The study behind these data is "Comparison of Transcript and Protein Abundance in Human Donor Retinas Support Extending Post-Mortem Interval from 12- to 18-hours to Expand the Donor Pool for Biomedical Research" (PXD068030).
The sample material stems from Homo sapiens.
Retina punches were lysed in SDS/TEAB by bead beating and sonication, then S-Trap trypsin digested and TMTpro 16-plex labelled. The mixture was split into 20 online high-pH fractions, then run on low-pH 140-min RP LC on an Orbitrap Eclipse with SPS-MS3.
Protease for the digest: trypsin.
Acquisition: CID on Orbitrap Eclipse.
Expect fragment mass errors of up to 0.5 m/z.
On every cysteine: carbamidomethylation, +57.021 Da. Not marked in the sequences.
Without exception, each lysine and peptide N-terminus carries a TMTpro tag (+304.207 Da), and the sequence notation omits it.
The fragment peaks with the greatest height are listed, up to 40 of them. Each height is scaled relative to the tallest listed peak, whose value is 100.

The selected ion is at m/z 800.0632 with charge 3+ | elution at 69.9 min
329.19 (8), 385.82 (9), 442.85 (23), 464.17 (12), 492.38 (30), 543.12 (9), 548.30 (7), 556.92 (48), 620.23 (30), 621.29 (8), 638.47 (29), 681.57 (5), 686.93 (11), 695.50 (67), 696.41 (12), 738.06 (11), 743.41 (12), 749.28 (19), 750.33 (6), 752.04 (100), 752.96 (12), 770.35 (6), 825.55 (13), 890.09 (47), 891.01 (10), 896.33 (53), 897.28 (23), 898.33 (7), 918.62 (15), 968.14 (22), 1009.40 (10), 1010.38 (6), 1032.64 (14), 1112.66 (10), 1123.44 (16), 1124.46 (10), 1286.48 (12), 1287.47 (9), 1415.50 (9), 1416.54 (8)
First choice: THNLNVEYNIFEGVECR - secure
Modified residues: only the fixed ones
Formula: C98[13C]7H161N27[15N]2O33S
Theoretical neutral mass: 2397.1708 Da
Precursor error: -1.3 ppm
Bond coverage: 14 of 16
Source protein: Dihydropyrimidinase-related protein 4 (DPYSL4, O14531)
Position in protein: 424-440
Peak annotations:
329.19 8 b3++
385.82 9 b4++
442.85 23 b5++
464.17 12 y3
492.38 30 b6++
543.12 9 b2
548.30 7 none
556.92 48 b7++
620.23 30 y5
621.29 8 y5 M+1
638.47 29 b8++
681.57 5 none
686.93 11 none
695.50 67 b9++
696.41 12 none
738.06 11 none
743.41 12 none
749.28 19 y6
750.33 6 y6 M+1
752.04 100 b10++
752.96 12 none
770.35 6 b4
825.55 13 b11++
890.09 47 b12++
891.01 10 none
896.33 53 y7
897.28 23 y7 M+1
898.33 7 none
918.62 15 b13++
968.14 22 b14++
1009.40 10 y8
1010.38 6 y8 M+1
1032.64 14 b15++
1112.66 10 b16++ or b7
1123.44 16 y9
1124.46 10 y9 M+1
1286.48 12 y10
1287.47 9 y10 M+1
1415.50 9 y11
1416.54 8 y11 M+1